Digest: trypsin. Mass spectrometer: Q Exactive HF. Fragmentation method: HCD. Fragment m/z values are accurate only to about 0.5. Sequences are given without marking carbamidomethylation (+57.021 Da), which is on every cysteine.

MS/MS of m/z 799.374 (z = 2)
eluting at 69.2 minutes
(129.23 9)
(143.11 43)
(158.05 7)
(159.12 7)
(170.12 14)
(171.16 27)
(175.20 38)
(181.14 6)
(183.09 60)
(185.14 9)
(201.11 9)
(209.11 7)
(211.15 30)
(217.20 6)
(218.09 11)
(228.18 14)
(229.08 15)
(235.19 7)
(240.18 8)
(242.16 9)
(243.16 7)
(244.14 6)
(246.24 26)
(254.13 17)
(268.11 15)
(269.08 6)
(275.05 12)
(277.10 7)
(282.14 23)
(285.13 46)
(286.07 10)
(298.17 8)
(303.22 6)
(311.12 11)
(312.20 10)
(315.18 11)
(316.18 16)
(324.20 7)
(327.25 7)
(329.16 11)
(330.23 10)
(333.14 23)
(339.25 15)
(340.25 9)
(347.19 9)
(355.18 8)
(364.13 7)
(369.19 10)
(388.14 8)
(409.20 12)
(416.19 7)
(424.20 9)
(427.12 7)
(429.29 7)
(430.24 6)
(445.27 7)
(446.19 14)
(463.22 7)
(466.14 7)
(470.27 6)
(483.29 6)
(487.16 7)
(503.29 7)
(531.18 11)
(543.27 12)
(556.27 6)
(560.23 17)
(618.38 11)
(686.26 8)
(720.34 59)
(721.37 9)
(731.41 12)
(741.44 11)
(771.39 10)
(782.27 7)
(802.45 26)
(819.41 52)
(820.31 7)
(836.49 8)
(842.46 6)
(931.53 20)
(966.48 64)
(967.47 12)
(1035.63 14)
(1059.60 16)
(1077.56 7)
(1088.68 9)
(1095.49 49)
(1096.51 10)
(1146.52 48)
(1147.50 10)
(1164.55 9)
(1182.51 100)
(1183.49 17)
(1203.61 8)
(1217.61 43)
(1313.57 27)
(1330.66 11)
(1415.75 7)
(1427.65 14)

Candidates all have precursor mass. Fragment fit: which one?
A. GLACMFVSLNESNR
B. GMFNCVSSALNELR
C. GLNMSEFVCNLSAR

C, namely GLNMSEFVCNLSAR.

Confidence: 99%
Assigned peaks:
m/z 143.11: a2
m/z 158.05: y1-NH3
m/z 171.16: b2
m/z 175.20: y1
m/z 228.18: y2-H2O
m/z 229.08: y2-NH3
m/z 246.24: y2
m/z 268.11: b3-NH3
m/z 285.13: b3
m/z 315.18: y3-H2O
m/z 316.18: y3-NH3
m/z 333.14: y3
m/z 388.14: a4
m/z 416.19: b4
m/z 429.29: y4-NH3
m/z 446.19: y4
m/z 503.29: b5
m/z 543.27: y5-NH3
m/z 560.23: y5
m/z 720.34: y6
m/z 721.37: y6 isotope
m/z 819.41: y7
m/z 820.31: y7 isotope
m/z 966.48: y8
m/z 967.47: y8 isotope
m/z 1077.56: y9-H2O
m/z 1095.49: y9
m/z 1096.51: y9 isotope
m/z 1164.55: y10-H2O
m/z 1182.51: y10
m/z 1183.49: y10 isotope
m/z 1313.57: y11
m/z 1427.65: y12